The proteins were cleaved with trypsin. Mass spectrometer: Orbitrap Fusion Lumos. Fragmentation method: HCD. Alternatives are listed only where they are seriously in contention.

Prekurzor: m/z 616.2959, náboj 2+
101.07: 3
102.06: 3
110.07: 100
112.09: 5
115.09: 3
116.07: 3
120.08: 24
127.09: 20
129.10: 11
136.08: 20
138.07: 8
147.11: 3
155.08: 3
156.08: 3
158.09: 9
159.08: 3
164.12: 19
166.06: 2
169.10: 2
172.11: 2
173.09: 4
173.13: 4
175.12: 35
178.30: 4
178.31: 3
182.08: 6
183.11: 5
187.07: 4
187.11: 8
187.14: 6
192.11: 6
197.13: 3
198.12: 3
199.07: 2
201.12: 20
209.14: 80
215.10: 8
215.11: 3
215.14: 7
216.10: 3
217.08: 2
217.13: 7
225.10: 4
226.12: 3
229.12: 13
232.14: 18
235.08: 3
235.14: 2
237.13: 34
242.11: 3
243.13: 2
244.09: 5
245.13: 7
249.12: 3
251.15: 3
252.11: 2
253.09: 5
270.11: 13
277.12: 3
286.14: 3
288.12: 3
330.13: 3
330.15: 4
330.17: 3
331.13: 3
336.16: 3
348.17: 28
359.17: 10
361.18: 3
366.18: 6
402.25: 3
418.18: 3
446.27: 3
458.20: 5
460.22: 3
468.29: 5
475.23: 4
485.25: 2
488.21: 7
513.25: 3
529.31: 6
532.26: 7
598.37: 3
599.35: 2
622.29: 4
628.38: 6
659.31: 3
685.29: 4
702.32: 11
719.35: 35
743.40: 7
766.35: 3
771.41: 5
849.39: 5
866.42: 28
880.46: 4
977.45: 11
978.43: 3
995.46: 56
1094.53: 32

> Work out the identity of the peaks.
175.12 [y(1)], 232.14 [y(2)], 361.18 [y(3)], 475.23 [y(4)], 622.29 [y(5)], 719.35 [y(6)], 866.42 [y(7)], 995.46 [y(8)], 1094.53 [y(9)], 237.13 [b(2)], 366.18 [b(3)], 513.25 [b(4)], 158.09 [y(1)-NH3], 215.11 [y(2)-NH3], 458.20 [y(4)-NH3], 702.32 [y(6)-NH3], 849.39 [y(7)-NH3], 977.45 [y(8)-H2O], 978.43 [y(8)-NH3], 348.17 [b(3)-H2O], 209.14 [a(2)], 485.25 [a(4)], 159.08 [internal EG-CO], 187.07 [internal EG], 201.12 [internal VE-CO], 216.10 [internal NE-CO], 217.13 [internal FP-CO], 229.12 [internal VE], 244.09 [internal NE], 245.13 [internal FP], 249.12 [internal EF-CO], 277.12 [internal EF], 359.17 [internal PFN], 488.21 [internal PFNE], 102.06 [imm E], 110.07 [imm H], 112.09 [imm R-NH3], 120.08 [imm F]

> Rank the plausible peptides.
HVEFPFNEGR (almost certain, 99%)